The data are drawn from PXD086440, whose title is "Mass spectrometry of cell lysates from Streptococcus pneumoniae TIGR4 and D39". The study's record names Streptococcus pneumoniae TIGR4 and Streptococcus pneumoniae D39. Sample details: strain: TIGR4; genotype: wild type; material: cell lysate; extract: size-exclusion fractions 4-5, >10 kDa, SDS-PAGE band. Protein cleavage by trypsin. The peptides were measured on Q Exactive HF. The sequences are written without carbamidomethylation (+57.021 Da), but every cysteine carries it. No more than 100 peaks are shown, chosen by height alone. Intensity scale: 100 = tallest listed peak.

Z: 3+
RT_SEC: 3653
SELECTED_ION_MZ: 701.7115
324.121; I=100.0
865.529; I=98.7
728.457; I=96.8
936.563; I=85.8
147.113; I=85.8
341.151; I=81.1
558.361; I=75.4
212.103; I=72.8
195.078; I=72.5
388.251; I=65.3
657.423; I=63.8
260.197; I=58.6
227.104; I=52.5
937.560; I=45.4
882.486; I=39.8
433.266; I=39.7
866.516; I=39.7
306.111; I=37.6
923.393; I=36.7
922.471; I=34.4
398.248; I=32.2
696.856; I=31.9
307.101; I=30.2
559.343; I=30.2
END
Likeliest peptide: NPELENKDQVAHAVGIGAIK (secure)
Modified residues: none
Theoretical neutral mass: 2102.1120 Da
Explained intensity: 80%
Backbone bonds with an ion: 10 of 19
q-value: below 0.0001
Protein match: Arginine--tRNA ligase (argS, Q54869)
Measured neutral mass: 2102.113 Da
Order taken from the database: N1-P2, L4-V10, G15-I16, G17-A18
Interpreted peaks: 147.113: y1, 195.078: b2-NH3, 212.103: b2, 227.104: PE internal, 260.197: y2, 324.121: b3-NH3, 341.151: b3, 388.251: y4, 433.266: y9²⁺, 558.361: y6, 657.423: y7, 728.457: y8, 865.529: y9, 922.471: b18²⁺, 936.563: y10, 937.560: y10 M+1